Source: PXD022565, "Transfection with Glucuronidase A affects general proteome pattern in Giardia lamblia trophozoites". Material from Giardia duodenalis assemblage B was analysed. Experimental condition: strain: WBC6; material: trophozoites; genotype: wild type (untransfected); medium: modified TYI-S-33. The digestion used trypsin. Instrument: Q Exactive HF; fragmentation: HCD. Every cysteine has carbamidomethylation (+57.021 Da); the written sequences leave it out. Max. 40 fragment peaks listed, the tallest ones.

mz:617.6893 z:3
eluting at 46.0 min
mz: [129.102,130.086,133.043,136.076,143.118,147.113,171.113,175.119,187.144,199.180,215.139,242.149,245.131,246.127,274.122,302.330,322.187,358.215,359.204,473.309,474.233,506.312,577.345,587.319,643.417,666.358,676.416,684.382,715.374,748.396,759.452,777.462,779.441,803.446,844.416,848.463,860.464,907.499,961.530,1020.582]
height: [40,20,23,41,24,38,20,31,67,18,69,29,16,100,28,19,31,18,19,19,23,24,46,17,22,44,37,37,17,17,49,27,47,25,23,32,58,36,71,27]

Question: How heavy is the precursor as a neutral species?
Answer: In daltons, 1850.046, from (m/z − 1.00728) × 3.

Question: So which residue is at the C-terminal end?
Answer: Lysine (K).

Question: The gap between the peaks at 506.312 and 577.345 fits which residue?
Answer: Here the gap is 71.033, a match for alanine (A) with its residue mass of 71.037.

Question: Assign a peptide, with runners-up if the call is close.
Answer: AIHLAAVTLTGCAVNLVK
Est. probability: 99%

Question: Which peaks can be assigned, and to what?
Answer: y1-H2O = 129.102, y1-NH3 = 130.086, immonium C(cam) = 133.043, y1 = 147.113, internal AAV = 242.149, b3 = 322.187, y4 = 473.309, b5 = 506.312, b6 = 577.345, y6 = 643.417, b7 = 676.416, b8-H2O = 759.452, b8 = 777.462, y7 = 803.446, y8 = 860.464, y9 = 961.530

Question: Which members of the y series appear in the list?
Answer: y1, y4, y6, y7, y8 and y9.

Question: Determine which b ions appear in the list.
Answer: b3, b5, b6, b7 and b8.

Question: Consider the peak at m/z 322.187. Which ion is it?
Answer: The annotation at m/z 322.187 is b3, which stands for the first 3 residues (AIH), charge 1+.